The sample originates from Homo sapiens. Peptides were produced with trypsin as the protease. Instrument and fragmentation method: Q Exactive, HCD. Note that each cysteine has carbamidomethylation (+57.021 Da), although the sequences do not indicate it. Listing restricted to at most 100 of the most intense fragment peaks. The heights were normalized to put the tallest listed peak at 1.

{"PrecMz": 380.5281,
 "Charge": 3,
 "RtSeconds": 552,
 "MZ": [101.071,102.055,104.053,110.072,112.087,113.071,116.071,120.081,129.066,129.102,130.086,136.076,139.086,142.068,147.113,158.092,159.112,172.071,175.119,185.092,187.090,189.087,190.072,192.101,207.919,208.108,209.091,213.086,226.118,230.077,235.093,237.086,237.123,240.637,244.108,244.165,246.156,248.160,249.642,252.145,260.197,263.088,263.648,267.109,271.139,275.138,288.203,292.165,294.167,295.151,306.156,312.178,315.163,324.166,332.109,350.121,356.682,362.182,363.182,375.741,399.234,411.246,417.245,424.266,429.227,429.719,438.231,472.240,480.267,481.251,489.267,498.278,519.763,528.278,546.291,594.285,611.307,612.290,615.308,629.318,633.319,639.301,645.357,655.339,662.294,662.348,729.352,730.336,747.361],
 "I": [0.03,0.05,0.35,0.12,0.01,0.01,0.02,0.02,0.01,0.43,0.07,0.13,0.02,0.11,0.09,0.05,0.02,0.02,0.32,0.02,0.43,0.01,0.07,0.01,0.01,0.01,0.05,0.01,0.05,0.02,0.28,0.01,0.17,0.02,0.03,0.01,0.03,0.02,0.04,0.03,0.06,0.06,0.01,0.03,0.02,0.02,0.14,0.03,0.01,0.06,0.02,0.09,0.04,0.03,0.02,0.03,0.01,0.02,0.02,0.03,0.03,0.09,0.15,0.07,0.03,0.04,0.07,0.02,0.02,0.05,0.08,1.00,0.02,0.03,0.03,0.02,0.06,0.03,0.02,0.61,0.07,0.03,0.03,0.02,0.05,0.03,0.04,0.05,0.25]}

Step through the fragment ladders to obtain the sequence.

The neutral mass is 1138.562 Da for the 3+ precursor at m/z 380.5281.

The y ladder begins at 19.018 (water plus a proton) and is read from the C-terminus:
y1 175.119: +156.101 = R
y2 288.203: +113.084 = L/I
y3 417.245: +129.042 = E
y4 546.291: +129.046 = E
y5 633.319: +87.028 = S
y6 747.361: +114.042 = N
What remains between the final y ion and the whole peptide (MH+)? 392.21 = a gap that this step does not resolve

Partial sequence: [392.21]NSEELR. I and L are not distinguished.

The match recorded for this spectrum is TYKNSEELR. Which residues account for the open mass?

TYK weighs 392.206, for the gap of 392.21.
Its calculated mass is 1138.562 Da, and the precursor gives 1138.562.

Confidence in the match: 99%
Identified fragments:
  102.055 imm E
  112.087 imm R-NH3
  136.076 imm Y
  158.092 y1-NH3
  175.119 y1
  237.123 a2
  288.203 y2
  399.234 y3-H2O
  417.245 y3
  429.227 y7-H2O²⁺
  429.719 y7-NH3²⁺
  438.231 y7²⁺
  519.763 y8²⁺
  528.278 y4-H2O
  546.291 y4
  594.285 b5
  615.308 y5-H2O
  633.319 y5
  729.352 y6-H2O
  730.336 y6-NH3
  747.361 y6